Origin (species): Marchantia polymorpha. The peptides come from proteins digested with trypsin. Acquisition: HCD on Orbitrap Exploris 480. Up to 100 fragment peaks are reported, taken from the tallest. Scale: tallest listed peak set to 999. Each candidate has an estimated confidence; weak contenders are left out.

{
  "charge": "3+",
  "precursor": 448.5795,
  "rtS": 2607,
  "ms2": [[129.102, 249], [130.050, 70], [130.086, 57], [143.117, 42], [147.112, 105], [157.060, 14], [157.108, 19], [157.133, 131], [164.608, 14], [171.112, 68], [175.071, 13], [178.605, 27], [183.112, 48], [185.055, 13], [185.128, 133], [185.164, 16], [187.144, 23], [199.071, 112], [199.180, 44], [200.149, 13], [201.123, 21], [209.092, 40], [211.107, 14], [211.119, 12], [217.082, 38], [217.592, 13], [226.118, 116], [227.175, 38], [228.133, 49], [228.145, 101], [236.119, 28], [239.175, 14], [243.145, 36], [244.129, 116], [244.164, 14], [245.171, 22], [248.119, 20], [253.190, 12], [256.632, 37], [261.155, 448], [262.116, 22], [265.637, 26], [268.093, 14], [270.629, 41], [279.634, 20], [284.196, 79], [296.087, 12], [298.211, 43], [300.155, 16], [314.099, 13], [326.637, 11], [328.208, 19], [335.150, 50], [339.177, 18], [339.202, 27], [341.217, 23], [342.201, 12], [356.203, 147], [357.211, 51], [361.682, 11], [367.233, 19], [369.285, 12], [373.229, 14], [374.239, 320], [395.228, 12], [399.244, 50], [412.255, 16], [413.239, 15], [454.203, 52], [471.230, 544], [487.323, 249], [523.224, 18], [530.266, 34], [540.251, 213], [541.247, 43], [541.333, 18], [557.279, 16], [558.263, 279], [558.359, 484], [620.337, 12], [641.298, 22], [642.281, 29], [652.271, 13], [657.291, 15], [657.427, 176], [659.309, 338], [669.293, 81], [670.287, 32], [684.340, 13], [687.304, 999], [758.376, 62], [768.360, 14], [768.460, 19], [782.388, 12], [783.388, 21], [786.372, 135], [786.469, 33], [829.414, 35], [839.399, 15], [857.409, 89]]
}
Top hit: RAQDSEVALLNK [0.99]
Molecular formula: C56H98N18O20
Calculated mass: 1342.7205 Da
Precursor mass error: -2.8 ppm
Cleavages seen: 10 of 11
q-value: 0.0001
Neutral mass: 1342.717 Da
Interpreted peaks:
ion	m/z
y1-18	129.102
y1-17	130.086
VA-28 internal	143.117
y1	147.112
AL-28 internal	157.133
VA internal	171.112
b3(2+)	178.605
AL internal	185.128
SE-18 internal	199.071
LL-28 internal	199.180
a2	200.149
b2-17	211.119
SE internal	217.082
LL internal	227.175
LN internal	228.133
b2	228.145
b4(2+)	236.119
y2-18	243.145
y2-17	244.129
y4(2+)	244.164
y2	261.155
b5-18(2+)	270.629
b5(2+)	279.634
VAL internal	284.196
ALL internal	298.211
EVA internal	300.155
a3	328.208
b6-18(2+)	335.150
b3-17	339.177
LLN internal	341.217
b3	356.203
y3-17	357.211
y3	374.239
ALLN internal	412.255
EVAL internal	413.239
b4-17	454.203
b4	471.230
y4	487.323
a5	530.266
b5-18	540.251
y5-17	541.333
b5	558.263
y5	558.359
y6	657.427
a6	659.309
b6-18	669.293
b6	687.304
a7	758.376
b7-18	768.360
y7-18	768.460
b7	786.372
y7	786.469
a8	829.414
b8-18	839.399
b8	857.409